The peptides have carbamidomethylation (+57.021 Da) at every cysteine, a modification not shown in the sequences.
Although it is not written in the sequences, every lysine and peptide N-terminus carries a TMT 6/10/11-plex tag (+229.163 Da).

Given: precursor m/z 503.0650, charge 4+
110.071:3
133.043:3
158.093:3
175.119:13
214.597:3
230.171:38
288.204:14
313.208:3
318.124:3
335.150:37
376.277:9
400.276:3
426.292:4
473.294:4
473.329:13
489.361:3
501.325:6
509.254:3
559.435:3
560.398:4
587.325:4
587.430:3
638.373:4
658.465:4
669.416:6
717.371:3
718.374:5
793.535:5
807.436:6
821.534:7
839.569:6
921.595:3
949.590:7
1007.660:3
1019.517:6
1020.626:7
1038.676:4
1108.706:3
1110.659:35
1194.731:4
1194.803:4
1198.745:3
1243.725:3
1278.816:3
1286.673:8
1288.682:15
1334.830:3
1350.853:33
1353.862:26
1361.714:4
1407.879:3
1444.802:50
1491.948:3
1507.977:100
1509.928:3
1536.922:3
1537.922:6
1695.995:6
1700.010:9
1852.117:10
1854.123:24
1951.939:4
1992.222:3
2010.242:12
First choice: KMKFQGEPK (fairly high)
Modifications: only the fixed ones
Calculated monoisotopic mass: 2008.2315 Da
Matched intensity: 17%
Cleavages seen: 5 of 8
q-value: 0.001
Residues whose order the peaks leave open: M2-Q5
Annotated peaks:
- y1, 376.277
- y2, 473.329
- b1, 587.430
- b5, 1350.853
- b6, 1407.879
- b7, 1536.922
- a1, 559.435
- tag ion, 230.171

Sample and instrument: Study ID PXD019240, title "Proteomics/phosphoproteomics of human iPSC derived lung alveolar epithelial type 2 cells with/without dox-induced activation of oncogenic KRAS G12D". Sample: Homo sapiens. The sample: strain: iPSC line with NKX2-1 GFP and SFTPC tdTomato reporters; material: iPSC-derived alveolar epithelial type 2 cells; genotype: doxycycline-inducible KRAS G12D in AAVS1; extract: whole proteome; tmt mix: doxycycline vs vehicle. Digestion was done with trypsin. Measured on Q Exactive HF-X. The peak lists were processed by MaxQuant, which moves fragments of known charge to their 1+ m/z.